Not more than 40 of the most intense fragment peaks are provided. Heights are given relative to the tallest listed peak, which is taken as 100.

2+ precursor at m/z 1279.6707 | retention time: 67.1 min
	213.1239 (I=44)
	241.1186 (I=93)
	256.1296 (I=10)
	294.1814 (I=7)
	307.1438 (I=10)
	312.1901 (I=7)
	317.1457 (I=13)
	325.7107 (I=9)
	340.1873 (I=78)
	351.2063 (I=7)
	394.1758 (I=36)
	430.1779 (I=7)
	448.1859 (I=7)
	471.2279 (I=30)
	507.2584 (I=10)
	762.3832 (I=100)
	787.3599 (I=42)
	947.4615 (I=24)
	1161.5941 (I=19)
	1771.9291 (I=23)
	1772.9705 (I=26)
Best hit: DIELTQSPLTLSVTIGQPASISC(cam)K
Confidence in the match: highly likely
Runners-up: n/a
PTMs: carbamidomethylation on C23
Calculated monoisotopic mass: 2557.3309 Da
Explained intensity: 40%
Bond coverage: 6 of 23
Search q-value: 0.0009
Precursor neutral mass: 2557.327 Da
Ions assigned: {"y2 +C(cam)K": 307.14, "y3 +S": 394.18, "y4 +I": 507.26, "y7 +PAS": 762.38, "y9 +GQ": 947.46, "y11 +TI": 1161.59, "internal-PAS": 256.13, "internal-PLT-H2O": 294.18, "internal-PLT": 312.19, "internal-TQS": 317.15, "internal-SISC(cam)": 448.19}

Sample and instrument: The proteins underwent trypsin digestion. Data were collected with HCD fragmentation on Q Exactive.